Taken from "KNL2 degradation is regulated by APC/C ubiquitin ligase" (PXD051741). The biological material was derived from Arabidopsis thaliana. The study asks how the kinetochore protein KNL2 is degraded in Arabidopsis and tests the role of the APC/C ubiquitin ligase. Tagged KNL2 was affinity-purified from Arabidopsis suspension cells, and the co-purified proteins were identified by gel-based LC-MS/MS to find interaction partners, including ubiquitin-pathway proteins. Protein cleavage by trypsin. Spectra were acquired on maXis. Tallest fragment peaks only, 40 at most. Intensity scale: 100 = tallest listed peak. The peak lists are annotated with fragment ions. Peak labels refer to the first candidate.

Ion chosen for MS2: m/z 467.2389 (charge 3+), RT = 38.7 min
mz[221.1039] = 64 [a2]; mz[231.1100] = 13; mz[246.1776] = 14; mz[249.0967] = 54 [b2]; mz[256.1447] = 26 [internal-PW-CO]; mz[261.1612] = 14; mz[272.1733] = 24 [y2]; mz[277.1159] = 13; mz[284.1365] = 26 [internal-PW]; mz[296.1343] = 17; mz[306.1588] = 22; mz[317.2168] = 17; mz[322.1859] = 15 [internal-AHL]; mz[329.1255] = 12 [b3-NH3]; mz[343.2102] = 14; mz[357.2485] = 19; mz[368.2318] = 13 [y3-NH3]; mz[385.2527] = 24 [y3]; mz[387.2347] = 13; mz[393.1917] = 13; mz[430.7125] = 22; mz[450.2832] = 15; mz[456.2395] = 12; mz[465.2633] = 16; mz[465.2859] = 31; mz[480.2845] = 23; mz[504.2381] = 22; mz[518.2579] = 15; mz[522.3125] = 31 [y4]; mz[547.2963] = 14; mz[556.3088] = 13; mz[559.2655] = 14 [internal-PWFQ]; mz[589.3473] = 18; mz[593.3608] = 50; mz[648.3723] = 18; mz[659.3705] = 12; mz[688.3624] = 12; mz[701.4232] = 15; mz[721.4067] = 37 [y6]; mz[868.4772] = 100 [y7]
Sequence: (-17.03)-QHPWFQAHLPR
Reliability: very strong
Formula: C67H90N20O14
Calculated mass: 1398.6945 Da
Error: +0.2 ppm
Measured neutral mass: 1398.695 Da